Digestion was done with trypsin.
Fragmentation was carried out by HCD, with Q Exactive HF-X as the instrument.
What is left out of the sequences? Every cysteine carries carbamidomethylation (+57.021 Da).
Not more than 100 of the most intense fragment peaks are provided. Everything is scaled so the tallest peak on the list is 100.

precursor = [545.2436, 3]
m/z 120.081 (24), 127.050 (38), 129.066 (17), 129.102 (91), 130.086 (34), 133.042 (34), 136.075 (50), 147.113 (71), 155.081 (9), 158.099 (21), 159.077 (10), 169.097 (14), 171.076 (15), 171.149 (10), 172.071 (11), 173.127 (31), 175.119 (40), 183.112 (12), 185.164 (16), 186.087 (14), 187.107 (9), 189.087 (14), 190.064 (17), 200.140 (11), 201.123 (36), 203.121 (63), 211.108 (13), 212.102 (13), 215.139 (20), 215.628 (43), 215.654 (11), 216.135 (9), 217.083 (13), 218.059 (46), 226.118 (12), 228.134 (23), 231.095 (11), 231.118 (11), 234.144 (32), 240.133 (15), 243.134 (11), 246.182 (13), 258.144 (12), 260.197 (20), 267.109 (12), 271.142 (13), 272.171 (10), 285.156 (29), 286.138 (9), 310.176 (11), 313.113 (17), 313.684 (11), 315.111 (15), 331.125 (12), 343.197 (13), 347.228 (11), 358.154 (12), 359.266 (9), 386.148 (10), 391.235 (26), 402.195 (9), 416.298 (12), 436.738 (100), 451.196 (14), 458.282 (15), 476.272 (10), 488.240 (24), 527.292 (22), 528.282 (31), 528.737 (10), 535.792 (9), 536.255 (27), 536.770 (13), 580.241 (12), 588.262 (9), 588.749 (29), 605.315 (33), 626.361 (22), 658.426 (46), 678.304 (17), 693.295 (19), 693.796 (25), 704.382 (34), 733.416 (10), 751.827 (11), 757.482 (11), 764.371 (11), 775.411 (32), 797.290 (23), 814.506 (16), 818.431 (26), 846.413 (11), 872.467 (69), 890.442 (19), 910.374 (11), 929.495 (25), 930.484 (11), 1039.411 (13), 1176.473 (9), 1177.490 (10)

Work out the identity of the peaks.
ion	m/z
y1	147.113
y2	234.144
y4	451.196
y5	580.241
y7	797.290
y8	910.374
y9	1039.411
y10	1176.473
y10(2+)	588.749
b2	231.118
y1-H2O	129.102
y1-NH3	130.086
y2-H2O	216.135
y12-H2O(2+)	693.295
y12-NH3(2+)	693.796
a2	203.121
imm C(cam)	133.042

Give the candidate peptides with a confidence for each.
{"MVQVHELGCEGCSK": "almost certain"}

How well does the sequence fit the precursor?
The theoretical value, m/z 545.2426, yields a relative error of +1.9 ppm.

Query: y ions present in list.
y1, y2, y4, y5, y7, y8, y9 and y10.